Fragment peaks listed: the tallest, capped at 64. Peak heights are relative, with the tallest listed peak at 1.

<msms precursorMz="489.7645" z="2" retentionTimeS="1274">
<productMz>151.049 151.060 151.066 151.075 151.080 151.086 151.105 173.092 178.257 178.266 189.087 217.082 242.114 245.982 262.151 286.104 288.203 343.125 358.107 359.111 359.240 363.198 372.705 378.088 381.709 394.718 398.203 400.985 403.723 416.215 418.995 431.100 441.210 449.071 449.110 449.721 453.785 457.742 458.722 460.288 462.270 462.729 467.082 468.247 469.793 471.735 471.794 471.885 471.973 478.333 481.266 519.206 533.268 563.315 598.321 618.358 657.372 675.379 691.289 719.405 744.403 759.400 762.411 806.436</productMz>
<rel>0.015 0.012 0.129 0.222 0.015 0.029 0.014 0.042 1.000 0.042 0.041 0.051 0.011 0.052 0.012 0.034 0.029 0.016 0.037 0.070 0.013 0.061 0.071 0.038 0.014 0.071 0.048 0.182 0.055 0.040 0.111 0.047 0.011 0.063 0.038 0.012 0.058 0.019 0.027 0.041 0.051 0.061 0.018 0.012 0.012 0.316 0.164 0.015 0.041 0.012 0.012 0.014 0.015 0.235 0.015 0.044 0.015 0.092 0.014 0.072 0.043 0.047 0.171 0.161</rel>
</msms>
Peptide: TASGVTVTSR [0.99]
Modifications: none
Molecular formula: C39H71N13O16
Calculated mass: 977.5142 Da
Error: +0.3 ppm
Bonds covered: 6 of 9
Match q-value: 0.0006
Protein: Neuron navigator 2 (NAV2, Q8IVL1)
Location: 1159-1168
Precursor neutral mass: 977.514 Da
Annotation:
262.151,y2
363.198,y3
462.270,y4
563.315,y5
719.405,y7
806.436,y8
403.723,y8++
173.092,b2
416.215,b5
394.718,y8-H2O++
242.114,b3-H2O
398.203,b5-H2O
598.321,b7-H2O
Probable second peptide in the scan: DTSGGTTALR, charge 2, m/z 489.75; its peaks: b2 217.082, y2 288.203, y3 359.240, y4 460.288, b6 519.206, y6 618.358, y7 675.379, b8 691.289, y8 762.411

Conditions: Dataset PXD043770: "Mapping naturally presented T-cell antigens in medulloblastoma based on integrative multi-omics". Sample from Homo sapiens. The peptides were measured without protease digestion. Tandem mass spectra were obtained on Orbitrap Fusion Lumos by means of CID fragmentation.